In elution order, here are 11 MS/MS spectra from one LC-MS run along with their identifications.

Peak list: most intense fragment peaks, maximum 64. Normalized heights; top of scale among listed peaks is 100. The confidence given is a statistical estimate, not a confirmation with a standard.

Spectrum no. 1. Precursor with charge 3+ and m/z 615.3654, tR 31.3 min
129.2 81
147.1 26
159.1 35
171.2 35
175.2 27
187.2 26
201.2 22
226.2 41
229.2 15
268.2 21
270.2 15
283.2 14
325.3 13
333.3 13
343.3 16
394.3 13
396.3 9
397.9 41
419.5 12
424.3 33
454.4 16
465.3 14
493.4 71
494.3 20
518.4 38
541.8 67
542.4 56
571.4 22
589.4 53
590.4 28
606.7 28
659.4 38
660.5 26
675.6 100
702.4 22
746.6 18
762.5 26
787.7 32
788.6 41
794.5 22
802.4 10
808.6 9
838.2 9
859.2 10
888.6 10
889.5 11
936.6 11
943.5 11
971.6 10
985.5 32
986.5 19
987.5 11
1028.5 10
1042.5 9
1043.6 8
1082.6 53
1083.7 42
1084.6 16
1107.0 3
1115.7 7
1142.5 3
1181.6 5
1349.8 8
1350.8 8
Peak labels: 147.1 -> y1 | 333.3 -> y2 | 659.4 -> y5 | 394.3 -> y6 2+ | 888.6 -> y7 | 985.5 -> y8 | 493.4 -> y8 2+ | 1082.6 -> y9 | 541.8 -> y9 2+ | 1181.6 -> y10 | 1349.8 -> y12 | 675.6 -> y12 2+ | 171.2 -> b2 | 270.2 -> b3 | 762.5 -> b8 | 396.3 -> b12 3+ | 129.2 -> y1-H2O | 787.7 -> y14 2+ or y6 | 159.1 -> imm. W | 986.5 -> y8 iso1 | 1083.7 -> y9 iso1 | 1350.8 -> y12 iso1
Possible sequences:
1. GLVPKPAVPPTKPTQWK, almost certain
Mods: none; Precursor error: +1.3 ppm; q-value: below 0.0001; Order not shown by the fragments: G1-L2, P4-K5, P6-A7, P13-Q15

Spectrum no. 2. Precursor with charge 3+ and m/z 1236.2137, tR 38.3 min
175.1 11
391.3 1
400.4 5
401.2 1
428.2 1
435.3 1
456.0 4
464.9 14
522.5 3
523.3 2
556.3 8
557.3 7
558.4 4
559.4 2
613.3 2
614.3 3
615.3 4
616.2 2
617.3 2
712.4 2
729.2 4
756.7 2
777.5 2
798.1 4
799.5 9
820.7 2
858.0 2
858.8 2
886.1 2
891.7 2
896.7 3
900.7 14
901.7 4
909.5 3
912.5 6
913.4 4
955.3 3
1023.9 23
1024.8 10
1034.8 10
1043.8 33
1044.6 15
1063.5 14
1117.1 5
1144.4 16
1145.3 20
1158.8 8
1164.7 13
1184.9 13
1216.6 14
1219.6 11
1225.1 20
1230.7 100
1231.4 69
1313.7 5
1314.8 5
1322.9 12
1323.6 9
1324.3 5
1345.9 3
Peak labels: 175.1 -> y1 | 556.3 -> y4 | 799.5 -> y6 | 464.9 -> y7 2+ | 522.5 -> y8 2+ | 909.5 -> y15 2+ | 1043.8 -> y18 2+ | 1144.4 -> y20 2+ | 1322.9 -> y24 2+ | 1063.5 -> b9 | 1313.7 -> y24-H2O 2+ | 1117.1 -> b21-H2O 2+ | 1323.6 -> b25-H2O 2+
Possible sequences:
1. TDEDRTVMDGGLESDGPNMTENGLEDESRPQRR, highly likely
Mods: none; Precursor error: -1.0 ppm; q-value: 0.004; Order not shown by the fragments: T1-D9, G10-E13, S14-D15, G16-N18, M19-E25, S28-R29, P30-R32

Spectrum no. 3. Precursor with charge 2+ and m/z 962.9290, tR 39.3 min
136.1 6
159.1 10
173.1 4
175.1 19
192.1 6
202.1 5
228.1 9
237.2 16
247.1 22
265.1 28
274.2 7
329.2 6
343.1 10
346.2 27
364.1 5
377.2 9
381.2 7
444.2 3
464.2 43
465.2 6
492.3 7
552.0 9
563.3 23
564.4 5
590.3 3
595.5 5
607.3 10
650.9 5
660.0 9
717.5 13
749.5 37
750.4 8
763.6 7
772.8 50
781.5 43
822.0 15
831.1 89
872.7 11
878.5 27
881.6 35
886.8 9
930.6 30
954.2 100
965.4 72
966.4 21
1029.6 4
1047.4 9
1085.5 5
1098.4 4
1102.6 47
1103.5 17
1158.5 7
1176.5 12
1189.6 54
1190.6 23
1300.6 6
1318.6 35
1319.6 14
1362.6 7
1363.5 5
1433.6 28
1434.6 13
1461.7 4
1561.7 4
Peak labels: 175.1 -> y1 | 274.2 -> y2 | 377.2 -> y3 | 464.2 -> y4 | 563.3 -> y5 | 749.5 -> y6 | 878.5 -> y7 | 965.4 -> y8 | 1102.6 -> y9 | 552.0 -> y9 2+ | 1189.6 -> y10 | 595.5 -> y10 2+ | 1318.6 -> y11 | 660.0 -> y11 2+ | 1433.6 -> y12 | 717.5 -> y12 2+ | 1561.7 -> y13 | 781.5 -> y13 2+ | 831.1 -> y14 2+ | 881.6 -> y15 2+ | 265.1 -> b2 | 364.1 -> b3 | 492.3 -> b4 | 607.3 -> b5 | 1047.4 -> b9 | 1176.5 -> b10 | 1362.6 -> b11 | 1461.7 -> b12 | 1085.5 -> y9-NH3 | 1300.6 -> y11-H2O | 650.9 -> y11-H2O 2+ | 822.0 -> y14-H2O 2+ | 247.1 -> b2-H2O | 346.2 -> b3-H2O | 590.3 -> b5-NH3 | 1029.6 -> b9-H2O | 1158.5 -> b10-H2O | 237.2 -> a2 | 954.2 -> prec-H2O 2+ | 159.1 -> imm. W | 465.2 -> y4 iso1 | 564.4 -> y5 iso1 | 750.4 -> y6 iso1 | 966.4 -> y8 iso1 | 1103.5 -> y9 iso1 | 1190.6 -> y10 iso1 | 1319.6 -> y11 iso1 | 1363.5 -> b11 iso1 | 1434.6 -> y12 iso1
Possible sequences:
1. YTVQDESHSEWVSCVR, almost certain
Mods: none; Precursor error: +0.7 ppm; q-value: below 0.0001; Order not shown by the fragments: none

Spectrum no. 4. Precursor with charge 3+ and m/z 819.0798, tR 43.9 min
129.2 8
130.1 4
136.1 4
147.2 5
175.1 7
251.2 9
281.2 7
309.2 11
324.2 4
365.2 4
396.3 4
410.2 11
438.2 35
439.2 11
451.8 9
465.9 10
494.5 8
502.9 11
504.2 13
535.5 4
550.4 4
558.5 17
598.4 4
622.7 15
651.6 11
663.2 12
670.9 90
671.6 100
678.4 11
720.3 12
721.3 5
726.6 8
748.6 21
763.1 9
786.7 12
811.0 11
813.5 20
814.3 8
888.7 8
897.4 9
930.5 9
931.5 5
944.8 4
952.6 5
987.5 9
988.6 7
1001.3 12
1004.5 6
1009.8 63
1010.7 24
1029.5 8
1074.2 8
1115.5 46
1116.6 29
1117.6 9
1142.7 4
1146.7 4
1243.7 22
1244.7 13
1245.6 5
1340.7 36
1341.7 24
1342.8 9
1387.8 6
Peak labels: 147.2 -> y1 | 1146.7 -> y9 | 1243.7 -> y10 | 1340.7 -> y11 | 670.9 -> y11 2+ | 1009.8 -> y18 2+ | 1074.2 -> y19 2+ | 1142.7 -> y20 2+ | 309.2 -> b4 | 438.2 -> b5 | 663.2 -> b7 | 720.3 -> b8 | 930.5 -> b10 | 465.9 -> b10 2+ | 987.5 -> b11 | 494.5 -> b11 2+ | 1115.5 -> b12 | 558.5 -> b12 2+ | 129.2 -> y1-H2O | 811.0 -> y14-H2O 2+ | 281.2 -> a4 | 410.2 -> a5 | 439.2 -> b5 iso1 | 721.3 -> b8 iso1 | 931.5 -> b10 iso1 | 1116.6 -> b12 iso1 | 1244.7 -> y10 iso1 | 1341.7 -> y11 iso1
Possible sequences:
1. GGGHEPQGPLGQPPEEELERLTK, almost certain
Mods: none; Precursor error: +1.5 ppm; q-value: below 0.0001; Order not shown by the fragments: P6-Q7, P9-L10, E15-T22

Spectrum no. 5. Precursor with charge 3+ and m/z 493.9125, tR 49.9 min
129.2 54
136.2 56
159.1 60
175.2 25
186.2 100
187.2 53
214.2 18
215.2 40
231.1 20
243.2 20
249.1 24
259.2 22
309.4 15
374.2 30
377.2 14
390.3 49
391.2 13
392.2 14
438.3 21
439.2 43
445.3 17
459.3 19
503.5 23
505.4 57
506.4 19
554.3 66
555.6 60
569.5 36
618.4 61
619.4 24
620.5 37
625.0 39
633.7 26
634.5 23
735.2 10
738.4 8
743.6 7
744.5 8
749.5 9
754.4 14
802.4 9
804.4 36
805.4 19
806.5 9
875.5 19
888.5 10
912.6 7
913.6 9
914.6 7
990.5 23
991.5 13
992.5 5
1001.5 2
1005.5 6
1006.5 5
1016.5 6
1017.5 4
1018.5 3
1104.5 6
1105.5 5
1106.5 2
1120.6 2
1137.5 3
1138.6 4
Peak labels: 390.3 -> y3 | 505.4 -> y4 | 618.4 -> y5 | 804.4 -> y6 | 875.5 -> y7 | 438.3 -> y7 2+ | 990.5 -> y8 | 1137.5 -> y9 | 569.5 -> y9 2+ | 633.7 -> y10 2+ | 214.2 -> b2 | 129.2 -> y1-H2O | 1120.6 -> y9-NH3 | 186.2 -> a2 | 159.1 -> imm. W | 391.2 -> y3 iso1 | 506.4 -> y4 iso1 | 619.4 -> y5 iso1 | 805.4 -> y6 iso1 | 991.5 -> y8 iso1
Possible sequences:
1. NVEFDAWLDSRK, almost certain
Mods: none; Precursor error: +0.2 ppm; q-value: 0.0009; Order not shown by the fragments: N1-V2, S10-K12

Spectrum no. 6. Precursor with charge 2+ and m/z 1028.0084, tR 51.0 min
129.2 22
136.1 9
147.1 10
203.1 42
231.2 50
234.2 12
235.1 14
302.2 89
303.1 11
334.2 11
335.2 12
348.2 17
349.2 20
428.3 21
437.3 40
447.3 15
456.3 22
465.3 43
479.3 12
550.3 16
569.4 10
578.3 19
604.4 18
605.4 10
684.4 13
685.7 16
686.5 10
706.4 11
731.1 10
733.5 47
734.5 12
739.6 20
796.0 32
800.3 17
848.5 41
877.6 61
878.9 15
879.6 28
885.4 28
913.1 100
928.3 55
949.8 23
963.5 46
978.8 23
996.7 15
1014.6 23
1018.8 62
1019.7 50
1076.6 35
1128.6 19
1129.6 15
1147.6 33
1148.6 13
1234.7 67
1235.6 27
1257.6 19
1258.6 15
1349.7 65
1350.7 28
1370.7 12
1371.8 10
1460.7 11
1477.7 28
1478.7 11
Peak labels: 147.1 -> y1 | 234.2 -> y2 | 335.2 -> y3 | 604.4 -> y5 | 733.5 -> y6 | 848.5 -> y7 | 963.5 -> y8 | 1076.6 -> y9 | 1147.6 -> y10 | 1234.7 -> y11 | 1349.7 -> y12 | 1477.7 -> y13 | 739.6 -> y13 2+ | 796.0 -> y14 2+ | 877.6 -> y15 2+ | 913.1 -> y16 2+ | 231.2 -> b2 | 302.2 -> b3 | 465.3 -> b4 | 578.3 -> b5 | 706.4 -> b6 | 129.2 -> y1-H2O | 1460.7 -> y13-NH3 | 447.3 -> b4-H2O | 203.1 -> a2 | 550.3 -> a5 | 1018.8 -> prec-H2O 2+ | 136.1 -> imm. Y | 605.4 -> y5 iso1 | 734.5 -> y6 iso1 | 1148.6 -> y10 iso1 | 1235.6 -> y11 iso1 | 1350.7 -> y12 iso1 | 1478.7 -> y13 iso1
Possible sequences:
1. MVAYLQDSALDDERLTSK, almost certain
Mods: none; Precursor error: +1.6 ppm; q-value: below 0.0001; Order not shown by the fragments: M1-V2, R14-L15

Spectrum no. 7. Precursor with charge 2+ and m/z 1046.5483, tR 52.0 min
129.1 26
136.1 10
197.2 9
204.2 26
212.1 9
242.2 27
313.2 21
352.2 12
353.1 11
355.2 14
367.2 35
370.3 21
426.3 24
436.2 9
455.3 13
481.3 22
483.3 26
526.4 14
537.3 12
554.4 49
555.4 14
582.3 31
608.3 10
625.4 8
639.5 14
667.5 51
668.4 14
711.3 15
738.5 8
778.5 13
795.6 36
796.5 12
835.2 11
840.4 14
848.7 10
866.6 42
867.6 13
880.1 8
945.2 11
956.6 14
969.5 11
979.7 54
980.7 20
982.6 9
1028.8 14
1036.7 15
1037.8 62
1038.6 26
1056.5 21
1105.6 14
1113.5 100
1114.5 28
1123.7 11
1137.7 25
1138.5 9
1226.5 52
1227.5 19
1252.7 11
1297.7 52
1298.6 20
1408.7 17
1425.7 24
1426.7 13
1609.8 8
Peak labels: 204.2 -> y2 | 367.2 -> y3 | 481.3 -> y4 | 582.3 -> y5 | 711.3 -> y6 | 840.4 -> y7 | 969.5 -> y8 | 1056.5 -> y9 | 1113.5 -> y10 | 1226.5 -> y11 | 1297.7 -> y12 | 1425.7 -> y13 | 1609.8 -> y15 | 982.6 -> y18 2+ | 242.2 -> b2 | 370.3 -> b3 | 483.3 -> b4 | 554.4 -> b5 | 667.5 -> b6 | 795.6 -> b7 | 866.6 -> b8 | 979.7 -> b9 | 1036.7 -> b10 | 1123.7 -> b11 | 1252.7 -> b12 | 945.2 -> b17 2+ | 129.1 -> y1-H2O | 1408.7 -> y13-NH3 | 352.2 -> b3-H2O | 537.3 -> b5-NH3 | 778.5 -> b7-NH3 | 848.7 -> b8-H2O | 455.3 -> a4 | 526.4 -> a5 | 639.5 -> a6 | 1037.8 -> prec-H2O 2+ | 136.1 -> imm. Y | 555.4 -> b5 iso1 | 668.4 -> b6 iso1 | 796.5 -> b7 iso1 | 867.6 -> b8 iso1 | 980.7 -> b9 iso1 | 1114.5 -> y10 iso1 | 1227.5 -> y11 iso1 | 1298.6 -> y12 iso1 | 1426.7 -> y13 iso1
Possible sequences:
1. KLQLALQALGSEEETNYGK, almost certain
Mods: none; Precursor error: -1.3 ppm; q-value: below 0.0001; Order not shown by the fragments: G18-K19

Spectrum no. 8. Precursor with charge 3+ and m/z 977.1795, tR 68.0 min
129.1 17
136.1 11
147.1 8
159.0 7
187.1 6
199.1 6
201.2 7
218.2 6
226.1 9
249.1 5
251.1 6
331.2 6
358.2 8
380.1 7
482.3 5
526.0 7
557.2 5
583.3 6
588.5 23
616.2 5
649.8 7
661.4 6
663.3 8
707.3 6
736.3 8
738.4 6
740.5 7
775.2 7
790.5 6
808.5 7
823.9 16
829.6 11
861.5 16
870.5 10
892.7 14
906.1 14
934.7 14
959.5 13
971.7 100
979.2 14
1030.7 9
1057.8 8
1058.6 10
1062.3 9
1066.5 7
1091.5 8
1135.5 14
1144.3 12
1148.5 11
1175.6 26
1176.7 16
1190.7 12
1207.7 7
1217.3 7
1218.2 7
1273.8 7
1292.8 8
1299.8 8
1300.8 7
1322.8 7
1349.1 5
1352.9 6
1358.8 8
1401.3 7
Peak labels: 147.1 -> y1 | 218.2 -> y2 | 331.2 -> y3 | 870.5 -> y8 | 1175.6 -> y11 | 588.5 -> y11 2+ | 1322.8 -> y12 | 1062.3 -> y19 2+ | 1217.3 -> y21 2+ | 1273.8 -> y22 2+ | 1352.9 -> y24 2+ | 1401.3 -> y25 2+ | 934.7 -> y25 3+ | 226.1 -> b2 | 249.1 -> b5 2+ | 1148.5 -> b10 | 1030.7 -> b18 2+ | 829.6 -> b22 3+ | 129.1 -> y1-H2O | 201.2 -> y2-NH3 | 790.5 -> b7-NH3 | 738.4 -> b13-H2O 2+ | 136.1 -> imm. Y | 1176.7 -> y11 iso1
Possible sequences:
1. KPTGLFYLLDEESNFPHATSHTLLAK, highly likely
Mods: none; Precursor error: +5.0 ppm; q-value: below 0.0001; Order not shown by the fragments: T3-G4, F6-Y7, L8-D10, E11-N14, P16-A18, T19-T22

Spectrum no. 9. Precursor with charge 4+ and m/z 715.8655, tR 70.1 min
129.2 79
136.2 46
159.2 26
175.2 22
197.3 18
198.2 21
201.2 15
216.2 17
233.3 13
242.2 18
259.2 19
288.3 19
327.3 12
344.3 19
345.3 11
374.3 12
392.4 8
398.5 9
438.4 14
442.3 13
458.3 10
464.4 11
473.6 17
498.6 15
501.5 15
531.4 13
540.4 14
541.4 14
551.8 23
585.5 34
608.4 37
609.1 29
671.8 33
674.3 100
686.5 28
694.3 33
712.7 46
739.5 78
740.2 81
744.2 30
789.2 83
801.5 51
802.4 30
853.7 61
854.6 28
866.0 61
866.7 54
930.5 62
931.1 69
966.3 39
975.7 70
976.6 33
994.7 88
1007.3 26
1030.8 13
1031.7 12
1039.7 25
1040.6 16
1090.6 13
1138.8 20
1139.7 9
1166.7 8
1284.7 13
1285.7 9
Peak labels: 175.2 -> y1 | 374.3 -> y3 | 501.5 -> y8 2+ | 551.8 -> y9 2+ | 608.4 -> y10 2+ | 739.5 -> y12 2+ | 789.2 -> y13 2+ | 975.7 -> y16 2+ | 1039.7 -> y17 2+ | 1138.8 -> y19 2+ | 242.2 -> b2 | 438.4 -> b4 | 585.5 -> b5 | 392.4 -> b7 2+ | 1284.7 -> b11 | 930.5 -> b16 2+ | 994.7 -> b17 2+ | 853.7 -> y14 2+ or b22 3+ | 1285.7 -> b11 iso1
Possible sequences:
1. KLPVFPTQDEEVMMLTERVNEAQR, almost certain
Mods: none; Precursor error: +2.4 ppm; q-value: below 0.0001; Order not shown by the fragments: K1-L2, P3-V4, P6-T7, D9-E11, R18-E21, A22-Q23

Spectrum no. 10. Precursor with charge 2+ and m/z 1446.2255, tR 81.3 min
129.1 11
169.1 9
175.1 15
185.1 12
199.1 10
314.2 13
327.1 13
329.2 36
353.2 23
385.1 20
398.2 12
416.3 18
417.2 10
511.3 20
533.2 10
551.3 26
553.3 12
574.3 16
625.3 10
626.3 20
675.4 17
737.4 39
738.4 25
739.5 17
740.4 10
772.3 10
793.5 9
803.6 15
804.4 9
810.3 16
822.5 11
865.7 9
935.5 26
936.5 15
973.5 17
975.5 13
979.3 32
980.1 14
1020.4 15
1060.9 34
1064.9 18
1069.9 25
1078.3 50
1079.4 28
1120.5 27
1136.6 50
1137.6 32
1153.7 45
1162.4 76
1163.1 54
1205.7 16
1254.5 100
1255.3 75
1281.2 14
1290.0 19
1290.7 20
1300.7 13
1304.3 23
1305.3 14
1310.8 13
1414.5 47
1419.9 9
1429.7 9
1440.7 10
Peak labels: 175.1 -> y1 | 329.2 -> y3 | 416.3 -> y4 | 574.3 -> y6 | 675.4 -> y7 | 973.5 -> y10 | 1120.5 -> y11 | 979.3 -> y19 2+ | 1078.3 -> y21 2+ | 1162.4 -> y23 2+ | 1205.7 -> y24 2+ | 1254.5 -> y25 2+ | 185.1 -> b2 | 314.2 -> b3 | 385.1 -> b4 | 737.4 -> b8 | 935.5 -> b10 | 398.2 -> y4-H2O | 551.3 -> b6-H2O | 936.5 -> b10 iso1
Possible sequences:
1. LAEAPSPAPTPSPTPLEDFGLQTSASPGR, almost certain
Mods: none; Precursor error: +0.5 ppm; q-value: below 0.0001; Order not shown by the fragments: L1-A2, P7-A8, P9-T10, P11-D18, G20-Q22, S24-A25, P27-G28

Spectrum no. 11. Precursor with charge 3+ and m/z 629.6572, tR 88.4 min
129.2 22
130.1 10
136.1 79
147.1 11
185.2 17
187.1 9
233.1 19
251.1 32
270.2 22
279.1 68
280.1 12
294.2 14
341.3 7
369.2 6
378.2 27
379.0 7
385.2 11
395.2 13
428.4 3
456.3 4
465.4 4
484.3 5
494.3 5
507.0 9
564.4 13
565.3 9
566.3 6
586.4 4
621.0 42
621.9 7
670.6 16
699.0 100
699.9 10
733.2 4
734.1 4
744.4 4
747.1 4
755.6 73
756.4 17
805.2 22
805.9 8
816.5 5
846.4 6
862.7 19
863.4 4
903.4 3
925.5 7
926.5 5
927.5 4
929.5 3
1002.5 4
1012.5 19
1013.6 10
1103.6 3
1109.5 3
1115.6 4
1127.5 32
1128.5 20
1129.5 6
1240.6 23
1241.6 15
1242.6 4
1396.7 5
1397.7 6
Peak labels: 147.1 -> y1 | 294.2 -> y2 | 395.2 -> y3 | 494.3 -> y4 | 565.3 -> y5 | 925.5 -> y8 | 1012.5 -> y9 | 507.0 -> y9 2+ | 1127.5 -> y10 | 564.4 -> y10 2+ | 1240.6 -> y11 | 621.0 -> y11 2+ | 670.6 -> y12 2+ | 1396.7 -> y13 | 699.0 -> y13 2+ | 755.6 -> y14 2+ | 805.2 -> y15 2+ | 862.7 -> y16 2+ | 279.1 -> b2 | 378.2 -> b3 | 129.2 -> y1-H2O | 1109.5 -> y10-H2O | 251.1 -> a2 | 136.1 -> imm. Y | 379.0 -> b3 iso1 | 926.5 -> y8 iso1 | 1013.6 -> y9 iso1 | 1128.5 -> y10 iso1 | 1241.6 -> y11 iso1
Possible sequences:
1. YDVLGVIDSCKEAVTFK, almost certain
Mods: none; Precursor error: +0.1 ppm; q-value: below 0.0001; Order not shown by the fragments: C10-E12

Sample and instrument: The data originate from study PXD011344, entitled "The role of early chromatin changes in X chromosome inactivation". The sample was obtained from Mus musculus. Experimental condition: strain: TX1072 female embryonic stem cell line or derived clone; material: embryonic stem cell nuclear extract; extract: anti-FLAG immunoprecipitation, on-bead digest. enzyme=trypsin. Recorded with HCD fragmentation (instrument: Orbitrap Fusion). Fragments were measured at unit resolution, so match them within 0.5 m/z.